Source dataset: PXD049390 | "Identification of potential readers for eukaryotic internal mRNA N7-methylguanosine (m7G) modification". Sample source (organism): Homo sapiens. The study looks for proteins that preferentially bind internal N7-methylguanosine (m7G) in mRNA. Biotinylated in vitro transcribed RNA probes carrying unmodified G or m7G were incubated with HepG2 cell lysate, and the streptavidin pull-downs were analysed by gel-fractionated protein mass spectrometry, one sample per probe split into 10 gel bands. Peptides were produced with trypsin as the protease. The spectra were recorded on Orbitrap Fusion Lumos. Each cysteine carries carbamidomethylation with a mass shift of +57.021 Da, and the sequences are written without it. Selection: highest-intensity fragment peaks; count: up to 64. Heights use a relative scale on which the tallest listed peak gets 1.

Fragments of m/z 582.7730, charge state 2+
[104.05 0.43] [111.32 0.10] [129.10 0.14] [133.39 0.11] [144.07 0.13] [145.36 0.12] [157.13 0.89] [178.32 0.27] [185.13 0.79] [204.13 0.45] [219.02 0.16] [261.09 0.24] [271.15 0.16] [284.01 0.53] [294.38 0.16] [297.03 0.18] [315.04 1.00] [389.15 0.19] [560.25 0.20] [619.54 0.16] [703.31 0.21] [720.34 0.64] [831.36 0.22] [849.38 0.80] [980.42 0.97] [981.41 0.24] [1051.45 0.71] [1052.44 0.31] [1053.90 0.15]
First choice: LAMEQEQMGK
Est. probability: 99%
Close rivals: none found
Modified residues: none | Formula: C47H81N13O17S2 | Mass error: -0.0 ppm | Intensity explained: 63% | Bonds covered: 5 of 9 | Measured neutral mass: 1163.531 Da
Identified fragments:
104.05	imm M
129.10	y1-H2O
157.13	a2
185.13	b2
204.13	y2
261.09	int(ME)
389.15	int(MEQ)
703.31	y6-NH3
720.34	y6
831.36	y7-H2O
849.38	y7
980.42	y8
1051.45	y9